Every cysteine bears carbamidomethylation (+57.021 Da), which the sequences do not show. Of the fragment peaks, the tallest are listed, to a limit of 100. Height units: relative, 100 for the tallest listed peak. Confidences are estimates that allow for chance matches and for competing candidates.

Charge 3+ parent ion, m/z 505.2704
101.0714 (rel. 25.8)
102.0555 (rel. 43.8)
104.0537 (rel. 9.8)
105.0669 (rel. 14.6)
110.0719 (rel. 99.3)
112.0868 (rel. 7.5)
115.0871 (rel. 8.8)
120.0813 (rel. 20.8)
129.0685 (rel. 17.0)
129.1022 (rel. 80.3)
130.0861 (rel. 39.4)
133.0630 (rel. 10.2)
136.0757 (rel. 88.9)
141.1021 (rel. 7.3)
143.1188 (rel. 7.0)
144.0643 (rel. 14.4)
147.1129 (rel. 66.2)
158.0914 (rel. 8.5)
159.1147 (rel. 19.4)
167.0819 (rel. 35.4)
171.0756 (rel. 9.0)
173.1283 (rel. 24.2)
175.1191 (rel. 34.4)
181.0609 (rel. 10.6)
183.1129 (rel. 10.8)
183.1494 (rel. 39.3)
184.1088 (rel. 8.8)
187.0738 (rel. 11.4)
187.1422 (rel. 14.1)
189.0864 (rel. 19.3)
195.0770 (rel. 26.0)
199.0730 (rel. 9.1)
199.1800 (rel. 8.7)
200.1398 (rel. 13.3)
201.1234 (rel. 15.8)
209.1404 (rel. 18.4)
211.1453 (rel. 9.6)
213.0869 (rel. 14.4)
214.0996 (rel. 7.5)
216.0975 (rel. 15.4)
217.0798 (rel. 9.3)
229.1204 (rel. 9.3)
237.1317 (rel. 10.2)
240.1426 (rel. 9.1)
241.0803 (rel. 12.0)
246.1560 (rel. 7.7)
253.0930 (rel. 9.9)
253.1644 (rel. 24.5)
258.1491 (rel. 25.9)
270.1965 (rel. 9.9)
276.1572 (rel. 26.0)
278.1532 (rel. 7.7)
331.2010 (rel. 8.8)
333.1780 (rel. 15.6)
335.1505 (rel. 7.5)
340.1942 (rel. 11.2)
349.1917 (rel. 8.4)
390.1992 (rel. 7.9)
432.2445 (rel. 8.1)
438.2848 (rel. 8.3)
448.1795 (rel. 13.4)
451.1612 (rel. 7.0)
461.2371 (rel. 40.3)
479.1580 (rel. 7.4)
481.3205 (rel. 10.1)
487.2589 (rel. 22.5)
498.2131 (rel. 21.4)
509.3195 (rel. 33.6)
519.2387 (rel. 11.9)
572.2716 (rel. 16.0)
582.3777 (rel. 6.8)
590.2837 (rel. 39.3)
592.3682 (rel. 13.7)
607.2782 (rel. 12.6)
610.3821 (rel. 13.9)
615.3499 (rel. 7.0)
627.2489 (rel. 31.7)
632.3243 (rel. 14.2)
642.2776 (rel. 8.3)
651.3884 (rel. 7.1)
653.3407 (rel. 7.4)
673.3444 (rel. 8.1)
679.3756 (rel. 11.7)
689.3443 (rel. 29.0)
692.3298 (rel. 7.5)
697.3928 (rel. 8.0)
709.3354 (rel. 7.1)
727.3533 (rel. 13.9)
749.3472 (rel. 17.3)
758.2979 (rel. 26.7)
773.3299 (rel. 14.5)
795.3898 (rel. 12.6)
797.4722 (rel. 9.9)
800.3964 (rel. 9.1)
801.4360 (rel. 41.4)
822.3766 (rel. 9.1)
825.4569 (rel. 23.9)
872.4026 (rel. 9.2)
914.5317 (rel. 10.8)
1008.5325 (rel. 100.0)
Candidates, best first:
1. LRPAATSQVEGAGEK - almost certain
Modifications: none | Molecular formula: C63H108N20O23 | Precursor error: -0.2 ppm | Bond coverage: 10 of 14 | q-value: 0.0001 | From protein: Zinc finger protein 512 (Zfp512, A0A8I6A0X6) | Residues: 83-97
What each peak is: 147.1129 is y1, 276.1572 is y2, 333.1780 is y3, 461.2371 is y5, 590.2837 is y6, 689.3443 is y7, 270.1965 is b2, 438.2848 is b4, 509.3195 is b5, 697.3928 is b7, 825.4569 is b8, 129.1022 is y1-H2O, 130.0861 is y1-NH3, 258.1491 is y2-H2O, 572.2716 is y6-H2O, 253.1644 is b2-NH3, 175.1191 is b3-H2O++, 246.1560 is b5-H2O++, 592.3682 is b6-H2O, 340.1942 is b7-H2O++, 101.0714 is immonium Q, 102.0555 is immonium E, 112.0868 is immonium R-NH3

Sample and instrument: Biological source: Rattus norvegicus. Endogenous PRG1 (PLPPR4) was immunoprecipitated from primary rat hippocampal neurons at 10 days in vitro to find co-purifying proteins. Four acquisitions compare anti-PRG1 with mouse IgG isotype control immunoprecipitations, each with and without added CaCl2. The sample: material: primary hippocampal neurons, immunoprecipitate; time: 10 days in vitro. Proteolysis: trypsin. Note that the instrument was Q Exactive HF-X. Charge deconvolution was applied to those fragments whose charge was readable.